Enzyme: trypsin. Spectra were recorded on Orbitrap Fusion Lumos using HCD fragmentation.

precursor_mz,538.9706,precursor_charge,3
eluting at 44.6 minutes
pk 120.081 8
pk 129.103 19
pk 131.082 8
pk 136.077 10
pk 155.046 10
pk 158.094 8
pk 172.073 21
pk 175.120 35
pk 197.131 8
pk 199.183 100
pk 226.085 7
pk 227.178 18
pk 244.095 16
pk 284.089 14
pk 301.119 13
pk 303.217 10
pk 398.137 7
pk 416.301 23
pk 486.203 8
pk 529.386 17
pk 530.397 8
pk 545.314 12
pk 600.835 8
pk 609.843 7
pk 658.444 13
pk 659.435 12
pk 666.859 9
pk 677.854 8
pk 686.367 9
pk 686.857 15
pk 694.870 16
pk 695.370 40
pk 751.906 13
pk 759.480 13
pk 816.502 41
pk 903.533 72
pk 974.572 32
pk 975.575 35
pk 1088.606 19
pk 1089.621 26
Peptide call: IIGNENASGTEILKR
Assignment confidence: firm
Close rivals: -
Explained intensity: 65%
Bond coverage: 10 of 14
Order taken from the database: G3-E5, T10-E11
Fragment ions: 158.094 [y1-NH3] | 172.073 [GN internal] | 175.120 [y1] | 199.183 [a2] | 226.085 [NE-H2O internal] | 227.178 [b2] | 244.095 [NE internal] | 301.119 [GNE internal] | 303.217 [y2] | 416.301 [y3] | 529.386 [y4] | 694.870 [y13^2] | 759.480 [y6] | 816.502 [y7] | 903.533 [y8] | 974.572 [y9] | 975.575 [y9 iso1] | 1088.606 [y10]